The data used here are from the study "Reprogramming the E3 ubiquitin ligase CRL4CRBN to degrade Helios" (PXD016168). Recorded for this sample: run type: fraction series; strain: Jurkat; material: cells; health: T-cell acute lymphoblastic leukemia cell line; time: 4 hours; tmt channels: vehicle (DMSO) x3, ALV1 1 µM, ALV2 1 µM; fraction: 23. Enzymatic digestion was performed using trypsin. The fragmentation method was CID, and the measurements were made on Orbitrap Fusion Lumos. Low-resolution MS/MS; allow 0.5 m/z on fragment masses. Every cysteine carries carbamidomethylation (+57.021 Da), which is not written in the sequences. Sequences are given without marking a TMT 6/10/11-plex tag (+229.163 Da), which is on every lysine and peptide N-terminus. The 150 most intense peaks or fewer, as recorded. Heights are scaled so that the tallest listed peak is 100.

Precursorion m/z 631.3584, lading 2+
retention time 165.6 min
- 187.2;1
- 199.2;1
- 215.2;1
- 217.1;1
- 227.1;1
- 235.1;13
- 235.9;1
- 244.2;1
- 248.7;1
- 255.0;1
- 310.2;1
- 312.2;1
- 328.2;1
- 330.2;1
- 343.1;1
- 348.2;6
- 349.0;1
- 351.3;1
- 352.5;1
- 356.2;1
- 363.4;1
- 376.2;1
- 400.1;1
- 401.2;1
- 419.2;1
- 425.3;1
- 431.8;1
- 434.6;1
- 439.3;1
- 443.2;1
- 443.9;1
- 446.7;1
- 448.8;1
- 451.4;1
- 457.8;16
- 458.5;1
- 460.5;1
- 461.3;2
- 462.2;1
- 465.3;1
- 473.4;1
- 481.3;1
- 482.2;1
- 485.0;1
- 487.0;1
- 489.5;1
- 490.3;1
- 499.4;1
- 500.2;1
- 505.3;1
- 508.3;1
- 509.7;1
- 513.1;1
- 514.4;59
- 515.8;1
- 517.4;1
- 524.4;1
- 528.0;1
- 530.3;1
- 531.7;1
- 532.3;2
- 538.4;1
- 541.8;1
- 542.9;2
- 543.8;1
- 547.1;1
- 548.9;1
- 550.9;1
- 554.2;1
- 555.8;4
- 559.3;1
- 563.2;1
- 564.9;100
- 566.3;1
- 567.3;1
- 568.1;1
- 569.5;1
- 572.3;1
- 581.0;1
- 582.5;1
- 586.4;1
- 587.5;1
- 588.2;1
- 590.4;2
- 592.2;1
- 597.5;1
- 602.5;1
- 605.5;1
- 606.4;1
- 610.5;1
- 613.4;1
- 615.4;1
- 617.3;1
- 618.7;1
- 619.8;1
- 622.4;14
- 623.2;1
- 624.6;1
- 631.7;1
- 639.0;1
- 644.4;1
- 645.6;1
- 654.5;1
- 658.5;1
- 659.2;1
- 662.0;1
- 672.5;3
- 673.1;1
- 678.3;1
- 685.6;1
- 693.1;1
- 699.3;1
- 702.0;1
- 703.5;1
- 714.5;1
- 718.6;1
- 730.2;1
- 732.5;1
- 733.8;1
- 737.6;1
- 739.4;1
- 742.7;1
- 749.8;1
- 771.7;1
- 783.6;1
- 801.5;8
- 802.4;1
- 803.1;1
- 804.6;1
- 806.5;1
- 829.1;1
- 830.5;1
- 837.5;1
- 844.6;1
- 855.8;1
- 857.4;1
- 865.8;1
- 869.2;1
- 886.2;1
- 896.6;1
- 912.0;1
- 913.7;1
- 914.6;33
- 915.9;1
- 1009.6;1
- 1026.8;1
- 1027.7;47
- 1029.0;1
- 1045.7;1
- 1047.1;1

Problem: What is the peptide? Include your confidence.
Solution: IDTIEIITD, 99%

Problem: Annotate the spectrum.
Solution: 235.1 = y2+ | 348.2 = y3+ | 622.4 = p-H2O++ | 672.5 = b4+ | 801.5 = b5+ | 802.4 = b5+ 13C | 914.6 = b6+ | 1027.7 = b7+